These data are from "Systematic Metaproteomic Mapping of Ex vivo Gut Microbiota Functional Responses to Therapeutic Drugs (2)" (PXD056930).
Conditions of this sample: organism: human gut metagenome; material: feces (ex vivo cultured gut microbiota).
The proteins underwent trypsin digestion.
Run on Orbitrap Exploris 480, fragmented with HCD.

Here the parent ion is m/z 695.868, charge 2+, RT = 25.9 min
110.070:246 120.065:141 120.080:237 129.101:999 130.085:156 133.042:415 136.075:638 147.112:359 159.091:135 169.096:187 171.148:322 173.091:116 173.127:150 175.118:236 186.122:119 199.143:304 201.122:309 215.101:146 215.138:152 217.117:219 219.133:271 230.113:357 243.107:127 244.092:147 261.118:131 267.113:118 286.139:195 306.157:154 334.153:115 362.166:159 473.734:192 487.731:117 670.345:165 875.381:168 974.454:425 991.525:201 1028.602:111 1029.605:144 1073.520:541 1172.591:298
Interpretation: LKDATGC[+57.0215]EVVVVT
How sure: good
Mods: carbamidomethylation on C7; Calculated monoisotopic mass: 1389.7174 Da; Matched intensity: 31%; Bonds covered: 5 of 12
Fragment assignments:
120.065 y1
133.042 imm. C(cam)
201.122 y2-H2O
219.133 y2
230.113 int. ATG
487.731 b9(2+)
875.381 b8
974.454 b9
1073.520 b10
1172.591 b11